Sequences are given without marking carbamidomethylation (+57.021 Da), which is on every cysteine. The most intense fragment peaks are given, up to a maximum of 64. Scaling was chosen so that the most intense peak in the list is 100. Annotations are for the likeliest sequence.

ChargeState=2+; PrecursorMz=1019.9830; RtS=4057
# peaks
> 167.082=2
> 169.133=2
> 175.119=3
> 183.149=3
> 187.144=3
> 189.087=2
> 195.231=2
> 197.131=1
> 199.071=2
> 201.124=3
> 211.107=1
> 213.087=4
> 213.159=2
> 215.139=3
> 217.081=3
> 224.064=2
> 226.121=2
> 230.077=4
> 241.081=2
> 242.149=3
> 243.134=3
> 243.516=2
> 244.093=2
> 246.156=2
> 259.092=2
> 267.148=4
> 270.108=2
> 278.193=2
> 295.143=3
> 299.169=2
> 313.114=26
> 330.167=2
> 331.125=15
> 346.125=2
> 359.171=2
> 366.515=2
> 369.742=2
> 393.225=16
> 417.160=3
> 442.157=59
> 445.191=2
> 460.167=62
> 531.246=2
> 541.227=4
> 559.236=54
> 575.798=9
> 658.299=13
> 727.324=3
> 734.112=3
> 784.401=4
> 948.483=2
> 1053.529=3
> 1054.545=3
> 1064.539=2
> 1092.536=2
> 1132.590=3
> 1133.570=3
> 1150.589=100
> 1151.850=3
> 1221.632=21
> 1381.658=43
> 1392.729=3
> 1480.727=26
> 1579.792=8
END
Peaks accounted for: y1 at 175.119; int. DT-CO at 189.087; int. DT-H2O at 199.071; int. DT at 217.081; b2 at 230.077; y2 at 246.156; b3-H2O at 313.114; int. TEV at 330.167; b3 at 331.125; int. DTE at 346.125; y3 at 393.225; b4-H2O at 442.157; int. DTEV at 445.191; b4 at 460.167; b5-H2O at 541.227; b5 at 559.236; y10(2+) at 575.798; b6 at 658.299; y6 at 784.401; y9 at 1053.529; y10-NH3 at 1133.570; y10 at 1150.589; y11 at 1221.632; y12 at 1381.658; y13 at 1480.727; y14 at 1579.792
Peptide call: (carb)-ADTEVVCAPPTAYIDFAR
Estimated confidence: near certain, 99%
Elemental formula: C89H135N23O30S | Calculated monoisotopic mass: 2037.9466 Da | Observed mass: 2037.951 Da | Residues the ladder does not order: A1-D2, P10-A12, Y13-D15

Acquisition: Source organism: Homo sapiens. Sample conditions: strain: HCA2-hTert; material: primary fibroblasts; genotype: wild type; treatment: heavy SILAC labeling (13C6 Arg, 13C6 Lys); time: 4 days of labeling; medium: SILAC MEM with 15% dialyzed FBS; setting: confluent quiescent culture; fraction: 4. Spectra were acquired by HCD fragmentation.